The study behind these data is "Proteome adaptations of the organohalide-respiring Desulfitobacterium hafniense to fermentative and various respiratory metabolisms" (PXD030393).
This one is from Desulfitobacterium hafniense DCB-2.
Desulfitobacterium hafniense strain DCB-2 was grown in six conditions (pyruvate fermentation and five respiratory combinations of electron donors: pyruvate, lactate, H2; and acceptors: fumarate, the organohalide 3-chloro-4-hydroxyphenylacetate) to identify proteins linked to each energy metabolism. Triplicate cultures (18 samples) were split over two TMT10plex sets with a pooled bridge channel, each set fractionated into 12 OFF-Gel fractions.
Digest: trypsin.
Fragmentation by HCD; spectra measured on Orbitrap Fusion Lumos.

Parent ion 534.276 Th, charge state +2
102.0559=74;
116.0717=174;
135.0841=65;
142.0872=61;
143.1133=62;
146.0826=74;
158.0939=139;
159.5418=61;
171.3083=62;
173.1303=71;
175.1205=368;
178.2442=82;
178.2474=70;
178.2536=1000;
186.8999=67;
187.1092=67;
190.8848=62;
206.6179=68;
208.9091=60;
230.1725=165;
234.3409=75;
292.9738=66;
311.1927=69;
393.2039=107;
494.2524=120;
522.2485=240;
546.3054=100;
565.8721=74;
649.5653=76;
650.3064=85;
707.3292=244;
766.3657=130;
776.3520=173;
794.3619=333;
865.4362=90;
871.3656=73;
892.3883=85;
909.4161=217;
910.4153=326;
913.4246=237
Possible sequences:
1. [+229.1629]-M[+31.9898]EQGSVR (probable, 90%)
PTMs: a TMT 6/10/11-plex tag on the N-terminus and dioxidation on M1
Theoretical neutral mass: 1066.5280 Da
Explained intensity: 39%
Cleavages seen: 6 of 6
Precursor neutral mass: 1066.537 Da
Ions assigned:
  102.0559 immonium E
  158.0939 y1-NH3
  175.1205 y1
  230.1725 intact tag
  393.2039 b1
  494.2524 a2
  522.2485 b2
  546.3054 y5
  650.3064 b3
  707.3292 b4
  766.3657 a5
  776.3520 b5-H2O
  794.3619 b5